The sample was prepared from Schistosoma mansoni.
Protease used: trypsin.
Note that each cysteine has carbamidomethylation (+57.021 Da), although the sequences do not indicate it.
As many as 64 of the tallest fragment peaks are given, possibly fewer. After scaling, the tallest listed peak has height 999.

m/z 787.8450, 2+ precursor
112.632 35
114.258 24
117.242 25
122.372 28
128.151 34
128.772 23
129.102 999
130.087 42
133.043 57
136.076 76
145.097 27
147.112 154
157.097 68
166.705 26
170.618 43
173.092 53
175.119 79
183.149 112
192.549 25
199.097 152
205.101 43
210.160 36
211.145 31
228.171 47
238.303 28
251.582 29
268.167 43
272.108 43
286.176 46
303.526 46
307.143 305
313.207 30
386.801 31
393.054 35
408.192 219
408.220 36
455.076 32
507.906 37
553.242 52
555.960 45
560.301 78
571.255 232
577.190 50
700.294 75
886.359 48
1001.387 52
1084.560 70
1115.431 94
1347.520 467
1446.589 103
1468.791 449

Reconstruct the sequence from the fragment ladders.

In neutral form, the 2+ precursor at m/z 787.8450 has a mass of 1573.675 Da.

y series | from C-terminus | start H2O + H+ (19.018):
y1 147.112: +128.094 = K
y2 307.143: +160.031 = C(+57.02)
y3 408.192: +101.049 = T
y4 571.255: +163.063 = Y
y5 700.294: +129.039 = E
y ion 886.359: +186.065 = perhaps W, or A + D, or E + G (order unknown)
y ion 1001.387: +115.028 = D
y ion 1115.431: +114.044 = N
y ion 1347.520: +232.089 = perhaps M + T (order unknown)
y ion 1446.589: +99.069 = V
From: last y ion; to: whole peptide (MH+); difference: 128.09 = K

The steps fix KV<232.089>ND<186.065>EYTCK, where a mass stands for residues that they leave open.

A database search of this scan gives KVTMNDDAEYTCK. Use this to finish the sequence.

- TM: calculated 232.088, observed 232.089
- DA: calculated 186.064, observed 186.065
The peptide's calculated mass is 1573.675 Da.

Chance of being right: 0.99
Ion assignments: y1-H2O (129.10); y11 (1347.52); y2 (307.14); y4 (571.26); y3 (408.19); y1 (147.11); y12 (1446.59); y9 (1115.43); imm Y (136.08); y5 (700.29); imm C(cam) (133.04); y8 (1001.39); y4-H2O (553.24); y7 (886.36); b2 (228.17); y1-NH3 (130.09); b2-H2O (210.16); b2-NH3 (211.15)